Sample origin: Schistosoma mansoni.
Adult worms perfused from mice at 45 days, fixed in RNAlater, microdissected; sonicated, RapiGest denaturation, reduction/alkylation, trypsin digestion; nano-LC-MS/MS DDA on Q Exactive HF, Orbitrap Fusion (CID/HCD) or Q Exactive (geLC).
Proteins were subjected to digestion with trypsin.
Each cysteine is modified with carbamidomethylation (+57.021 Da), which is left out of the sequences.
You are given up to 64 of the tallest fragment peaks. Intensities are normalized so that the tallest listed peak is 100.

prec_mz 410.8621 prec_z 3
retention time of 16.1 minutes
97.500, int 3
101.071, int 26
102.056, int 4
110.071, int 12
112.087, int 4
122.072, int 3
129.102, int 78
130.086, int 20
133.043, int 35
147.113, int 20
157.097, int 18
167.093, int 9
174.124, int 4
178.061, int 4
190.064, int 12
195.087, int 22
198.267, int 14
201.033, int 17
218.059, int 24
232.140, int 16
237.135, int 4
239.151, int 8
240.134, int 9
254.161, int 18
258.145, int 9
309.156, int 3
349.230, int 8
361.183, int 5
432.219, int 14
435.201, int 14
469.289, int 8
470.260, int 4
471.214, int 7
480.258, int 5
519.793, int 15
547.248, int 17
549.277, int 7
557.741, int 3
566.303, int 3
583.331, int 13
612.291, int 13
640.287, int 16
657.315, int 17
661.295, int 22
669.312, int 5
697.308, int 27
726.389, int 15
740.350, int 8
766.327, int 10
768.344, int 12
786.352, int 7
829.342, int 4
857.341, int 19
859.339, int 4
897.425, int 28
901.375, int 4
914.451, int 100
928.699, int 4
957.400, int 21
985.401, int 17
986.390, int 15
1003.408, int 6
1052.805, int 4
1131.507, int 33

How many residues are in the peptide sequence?
10 residues.

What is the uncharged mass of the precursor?
1229.564 Da = 3 × (m/z − 1.00728).

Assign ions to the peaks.
147.113 (y1 +K) | 435.201 (y3 +CQ) | 661.295 (y5 +PE) | 914.451 (y7 +PR) | 1131.507 (y9 +GC) | 157.097 (b2 +VG) | 130.086 (y1-NH3) | 258.145 (y2-NH3) | 897.425 (y7-NH3) | 557.741 (y9-NH3^2) | 129.102 (a2) | 471.214 (internal-GCPR) | 480.258 (internal-PRPE) | 640.287 (internal-PRPEC) | 768.344 (internal-PRPECQ) | 101.071 (imm Q) | 102.056 (imm E) | 112.087 (imm R-NH3) | 133.043 (imm C(cam))

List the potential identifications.
VGCPRPECQK, 0.99

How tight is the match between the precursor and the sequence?
Against the calculated m/z of 410.8621, the error is 0.0 ppm.